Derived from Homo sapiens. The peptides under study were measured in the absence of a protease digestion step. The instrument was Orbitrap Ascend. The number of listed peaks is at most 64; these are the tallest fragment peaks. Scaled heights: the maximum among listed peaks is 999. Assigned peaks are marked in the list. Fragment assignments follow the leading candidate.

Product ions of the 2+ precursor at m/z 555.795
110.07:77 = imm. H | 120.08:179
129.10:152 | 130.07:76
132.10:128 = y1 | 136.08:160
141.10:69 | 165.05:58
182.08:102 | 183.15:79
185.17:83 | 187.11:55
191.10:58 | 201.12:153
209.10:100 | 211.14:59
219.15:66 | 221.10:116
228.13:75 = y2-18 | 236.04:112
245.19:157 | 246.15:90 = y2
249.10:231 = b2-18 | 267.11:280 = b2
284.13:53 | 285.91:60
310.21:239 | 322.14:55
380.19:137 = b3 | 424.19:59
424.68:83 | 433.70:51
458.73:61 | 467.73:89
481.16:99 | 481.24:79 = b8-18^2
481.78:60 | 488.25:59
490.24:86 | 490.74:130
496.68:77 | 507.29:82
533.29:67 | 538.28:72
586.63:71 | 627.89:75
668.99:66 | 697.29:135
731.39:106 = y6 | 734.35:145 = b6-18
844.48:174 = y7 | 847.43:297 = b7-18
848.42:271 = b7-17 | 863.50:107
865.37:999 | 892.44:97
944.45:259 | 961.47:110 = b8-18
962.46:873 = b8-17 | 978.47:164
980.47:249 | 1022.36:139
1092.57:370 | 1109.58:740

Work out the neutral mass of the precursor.
(m/z − 1.00728) × 2 = 1109.575 Da.

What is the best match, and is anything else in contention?
EHLKEDLNL
Chance of being right: 0.95

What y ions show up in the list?
y1, y2, y6 and y7.

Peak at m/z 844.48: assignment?
m/z 844.48 corresponds to y7, i.e. the last 7 residues (LKEDLNL), charge 1+.